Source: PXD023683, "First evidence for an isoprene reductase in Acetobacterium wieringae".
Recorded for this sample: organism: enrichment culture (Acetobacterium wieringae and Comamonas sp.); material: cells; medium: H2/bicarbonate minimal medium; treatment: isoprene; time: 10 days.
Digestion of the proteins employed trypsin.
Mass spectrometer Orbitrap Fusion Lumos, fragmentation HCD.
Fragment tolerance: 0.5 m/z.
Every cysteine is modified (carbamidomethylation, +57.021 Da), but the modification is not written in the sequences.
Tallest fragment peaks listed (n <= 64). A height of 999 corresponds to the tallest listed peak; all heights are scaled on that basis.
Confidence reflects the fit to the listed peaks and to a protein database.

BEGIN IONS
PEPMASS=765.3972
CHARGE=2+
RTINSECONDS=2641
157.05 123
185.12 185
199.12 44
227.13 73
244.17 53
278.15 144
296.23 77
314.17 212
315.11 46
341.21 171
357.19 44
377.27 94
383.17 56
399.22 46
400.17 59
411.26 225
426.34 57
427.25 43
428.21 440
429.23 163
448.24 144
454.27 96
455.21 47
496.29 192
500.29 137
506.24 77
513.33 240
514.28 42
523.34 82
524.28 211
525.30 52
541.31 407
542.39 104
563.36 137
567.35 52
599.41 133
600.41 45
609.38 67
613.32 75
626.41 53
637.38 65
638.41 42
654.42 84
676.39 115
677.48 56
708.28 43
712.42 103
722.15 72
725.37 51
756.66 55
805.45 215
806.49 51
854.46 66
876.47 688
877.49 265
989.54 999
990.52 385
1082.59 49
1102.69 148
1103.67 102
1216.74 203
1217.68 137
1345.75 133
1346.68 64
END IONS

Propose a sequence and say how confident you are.
SPENIIAEIDAVMK (99%)

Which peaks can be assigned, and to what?
y9 at 989.54, y8 at 876.47, b4 at 428.21, b5 at 541.31, y9+i at 990.52, y8+i at 877.49, a5 at 513.33, b4-NH3 at 411.26, y7 at 805.45, b3 at 314.17, b5-NH3 at 524.28, y11 at 1216.74, b2 at 185.12, b4+i at 429.23, y10 at 1102.69, y4 at 448.24, y2 at 278.15, y5 at 563.36, y11+i at 1217.68, y12 at 1345.75, a2 at 157.05, y6 at 676.39, b5+i at 542.39, y10+i at 1103.67, y3 at 377.27, b6 at 654.42, b5-H2O at 523.34, b3-H2O at 296.23, y13^2 at 722.15, b8 at 854.46, b6-NH3 at 637.38, y12+i at 1346.68, a4 at 400.17, y6+i at 677.48, prec-H2O^2 at 756.66, a6 at 626.41, b5-NH3+i at 525.30, b7 at 725.37, y7+i at 806.49, b10 at 1082.59